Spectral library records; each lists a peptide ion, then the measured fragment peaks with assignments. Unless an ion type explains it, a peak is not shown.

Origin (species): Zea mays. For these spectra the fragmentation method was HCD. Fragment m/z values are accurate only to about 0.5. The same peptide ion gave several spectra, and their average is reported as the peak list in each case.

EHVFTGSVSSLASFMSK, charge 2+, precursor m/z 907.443
129.34/32.6 [y1-H2O]
147.15/23.4 [y1]
234.21/14.9 [y2]
249.14/77.1 [b2-H2O]
267.14/95.1 [b2]
348.22/35.3 [b3-H2O]
366.24/100.0 [b3]
367.20/14.7 [b3 iso1]
512.27/15.6 [y4]
513.33/15.8 [b4]
596.45/16.4 [b5-H2O]
599.47/17.8 [y5]
670.41/18.5 [y6]
957.59/20.4 [y9]
1200.69/27.1 [y12]
1201.62/18.7 [y12 iso1]
1301.77/35.8 [y13]
1302.76/15.6 [b13]
1448.89/46.6 [y14]
1547.89/15.2 [y15]
1548.95/17.6 [y15 iso1]
How sure: almost certain

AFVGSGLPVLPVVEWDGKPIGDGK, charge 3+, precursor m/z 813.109
191.17/67.6 [a2]
204.20/14.0 [y2]
219.19/62.9 [b2]
376.26/13.5 [y4]
386.31/16.0 [y8²⁺]
586.45/46.1 [y6]
587.40/15.6 [y6 iso1]
614.48/12.1 [b7-H2O]
749.17/79.2 [y14²⁺]
771.55/29.2 [y8]
772.55/13.4 [y8 iso1]
805.76/48.3 [y15²⁺]
886.62/18.5 [y9]
903.75/81.4 [y17²⁺]
1072.62/24.9 [y10]
1201.69/26.6 [y11]
1202.72/15.0 [y11 iso1]
1300.77/17.3 [y12]
1496.86/100.0 [y14]
1497.91/57.4 [y14 iso1]
How sure: almost certain

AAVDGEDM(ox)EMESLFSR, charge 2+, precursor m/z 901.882
143.13/50.3 [b2]
175.17/71.9 [y1]
262.20/55.6 [y2]
357.23/32.2 [b4]
409.20/78.9 [y3]
522.34/53.3 [y4]
609.49/97.5 [y5]
610.58/36.1 [y5 iso1]
738.46/100.0 [y6]
739.48/40.9 [y6 iso1]
869.58/88.5 [y7]
870.56/37.2 [y7 iso1]
998.51/52.4 [y8]
1260.50/33.5 [y10]
1446.66/48.2 [y12]
1561.80/32.1 [y13]
How sure: almost certain

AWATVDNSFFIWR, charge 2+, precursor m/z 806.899
159.09/20.2 [imm(W)]
175.15/26.2 [y1]
230.17/49.6 [a2]
258.15/94.6 [b2]
329.18/18.9 [b3]
361.22/30.9 [y2]
412.27/25.9 [b4-H2O]
430.28/15.4 [b4]
474.33/20.7 [y3]
621.42/21.2 [y4]
768.50/18.2 [y5]
855.54/21.8 [y6]
969.57/57.8 [y7]
970.58/21.6 [y7 iso1]
1067.59/13.7 [y8-NH3]
1084.58/100.0 [y8]
1085.57/42.2 [y8 iso1]
1183.65/48.4 [y9]
1184.65/24.0 [y9 iso1]
1284.74/60.9 [y10]
1285.70/30.3 [y10 iso1]
1355.78/61.5 [y11]
1356.77/37.2 [y11 iso1]
How sure: almost certain